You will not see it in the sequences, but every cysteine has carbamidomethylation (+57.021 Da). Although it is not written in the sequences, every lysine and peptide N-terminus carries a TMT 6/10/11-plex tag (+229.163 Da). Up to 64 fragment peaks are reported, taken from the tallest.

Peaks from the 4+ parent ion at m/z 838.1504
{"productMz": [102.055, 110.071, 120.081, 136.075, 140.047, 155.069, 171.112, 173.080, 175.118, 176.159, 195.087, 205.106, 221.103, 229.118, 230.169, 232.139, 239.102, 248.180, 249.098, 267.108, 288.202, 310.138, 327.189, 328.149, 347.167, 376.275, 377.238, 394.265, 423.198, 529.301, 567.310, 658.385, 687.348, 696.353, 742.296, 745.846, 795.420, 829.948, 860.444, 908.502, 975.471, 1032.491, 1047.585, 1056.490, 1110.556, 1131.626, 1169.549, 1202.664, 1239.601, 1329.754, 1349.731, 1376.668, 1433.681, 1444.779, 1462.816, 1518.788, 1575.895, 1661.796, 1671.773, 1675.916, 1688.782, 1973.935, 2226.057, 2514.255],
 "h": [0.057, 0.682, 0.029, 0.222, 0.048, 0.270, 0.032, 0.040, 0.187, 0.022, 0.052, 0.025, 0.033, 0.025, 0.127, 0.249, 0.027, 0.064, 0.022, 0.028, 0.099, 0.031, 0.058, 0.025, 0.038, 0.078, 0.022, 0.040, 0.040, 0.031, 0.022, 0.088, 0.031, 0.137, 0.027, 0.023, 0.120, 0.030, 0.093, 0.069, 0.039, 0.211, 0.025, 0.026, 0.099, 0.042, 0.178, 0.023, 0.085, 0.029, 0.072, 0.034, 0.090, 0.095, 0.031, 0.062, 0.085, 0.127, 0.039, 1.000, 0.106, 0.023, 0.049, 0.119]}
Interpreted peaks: 102.055 imm E, 110.071 imm H, 120.081 imm F, 136.075 imm Y, 171.112 int(GI), 175.118 y1, 195.087 int(HG), 229.118 int(EV), 230.169 tag ion, 249.098 int(EH-H2O), 267.108 int(EH), 377.238 b1, 423.198 int(HGID), 567.310 b2, 658.385 y5, 696.353 b3, 745.846 y13 2+, 795.420 b4, 860.444 y7, 908.502 b5, 975.471 y8, 1032.491 y9, 1110.556 b7, 1169.549 y10, 1239.601 b8, 1376.668 b9, 1433.681 b10, 1661.796 b12, 1688.782 y15
Suggested sequence: FW(kyn)EVISDEHGIDPTGTYHGDSDLQLER - high, 90%
Elemental formula: C144[13C]4H218N37[15N]O51 | Explained intensity: 51% | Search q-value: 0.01 | Observed mass: 3348.572 Da

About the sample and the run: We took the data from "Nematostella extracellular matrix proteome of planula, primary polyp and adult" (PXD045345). The sample was obtained from Nematostella vectensis. Sample details: material: decellularized mesoglea (extracellular matrix). Peptides were produced with trypsin as the protease. Recorded on Q Exactive.